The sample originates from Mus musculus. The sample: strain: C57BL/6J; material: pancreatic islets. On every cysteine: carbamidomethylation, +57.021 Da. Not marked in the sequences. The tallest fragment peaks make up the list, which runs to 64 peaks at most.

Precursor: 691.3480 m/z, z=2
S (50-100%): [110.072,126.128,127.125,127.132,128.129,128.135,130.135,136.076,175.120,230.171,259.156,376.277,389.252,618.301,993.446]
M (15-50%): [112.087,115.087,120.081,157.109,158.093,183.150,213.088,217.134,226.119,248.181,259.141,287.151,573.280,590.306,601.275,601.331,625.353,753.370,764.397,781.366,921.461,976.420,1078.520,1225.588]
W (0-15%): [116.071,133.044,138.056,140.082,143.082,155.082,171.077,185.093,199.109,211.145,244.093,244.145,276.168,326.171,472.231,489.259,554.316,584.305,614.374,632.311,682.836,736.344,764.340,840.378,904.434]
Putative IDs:
- RFANEYPN(+0.98)ITR - 99%
PTMs: deamidation on N8; Elemental formula: C61H92N18O19; Bond coverage: 8 of 10; Neutral mass: 1380.681 Da; Order not shown by the fragments: A3-N4, P7-N8
Fragment assignments: b8 993.45; y3 389.25; y1 175.12; b5 618.30; imm Y 136.08; b8-NH3 976.42; b5-NH3 601.28; b6 781.37; a5 590.31; y1-NH3 158.09; imm F 120.08; imm R-NH3 112.09; y2-NH3 259.14; y5 601.33; a6 753.37; y9 1078.52; y6 764.40; b2-NH3 287.15; y10 1225.59; y1-H2O 157.11; b6-NH3 764.34; precursor-NH3^2 682.84; PN(+0.98)I internal 326.17; b4 489.26; y2 276.17; y5-NH3 584.31; b4-NH3 472.23